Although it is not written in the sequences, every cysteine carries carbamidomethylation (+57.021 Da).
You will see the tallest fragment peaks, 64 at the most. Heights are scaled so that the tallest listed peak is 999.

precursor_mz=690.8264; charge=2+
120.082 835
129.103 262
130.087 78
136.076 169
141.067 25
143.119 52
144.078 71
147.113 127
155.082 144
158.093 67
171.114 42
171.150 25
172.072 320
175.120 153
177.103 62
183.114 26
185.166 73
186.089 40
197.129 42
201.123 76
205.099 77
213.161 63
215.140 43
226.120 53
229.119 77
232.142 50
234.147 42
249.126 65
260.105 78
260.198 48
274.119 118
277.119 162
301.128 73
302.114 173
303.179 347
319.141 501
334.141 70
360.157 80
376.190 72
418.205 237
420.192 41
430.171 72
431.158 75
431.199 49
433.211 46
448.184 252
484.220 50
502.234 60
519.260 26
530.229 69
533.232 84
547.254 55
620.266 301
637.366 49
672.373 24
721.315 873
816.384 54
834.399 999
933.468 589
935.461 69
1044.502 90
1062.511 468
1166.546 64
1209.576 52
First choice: NGFEVITSDDAGR (prob. 99%)
Mods: none; Share of listed intensity explained: 82%; Bonds covered: 11 of 12; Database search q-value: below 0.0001; Neutral mass: 1379.638 Da; Order not fixed by the main ion series: N1-G2
Fragment assignments: 175.120 = y1, 232.142 = y2, 303.179 = y3, 418.205 = y4, 533.232 = y5, 620.266 = y6, 721.315 = y7, 834.399 = y8, 933.468 = y9, 1062.511 = y10, 1209.576 = y11, 172.072 = b2, 319.141 = b3, 448.184 = b4, 547.254 = b5, 158.093 = y1-17, 816.384 = y8-18, 1044.502 = y10-18, 301.128 = b3-18, 302.114 = b3-17, 430.171 = b4-18, 431.158 = b4-17, 530.229 = b5-17, 144.078 = a2, 420.192 = a4, 519.260 = a5, 177.103 = internal GF-28, 185.166 = internal VI-28, 197.129 = internal IT-18, 201.123 = internal EV-28, 205.099 = internal GF, 213.161 = internal VI, 215.140 = internal IT, 229.119 = internal EV, 249.126 = internal FE-28, 277.119 = internal FE, 334.141 = internal GFE, 376.190 = internal FEV, 433.211 = internal GFEV, 120.082 = Imm-F

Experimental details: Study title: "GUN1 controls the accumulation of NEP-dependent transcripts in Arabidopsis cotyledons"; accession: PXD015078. Sample organism: Arabidopsis thaliana. Sample details: strain: Col-0; genotype: wild type; material: seedlings (cotyledons); treatment: none (no lincomycin); time: 6 days after sowing; extract: soluble protein fraction. The proteins had been digested by trypsin. Spectra from Q Exactive.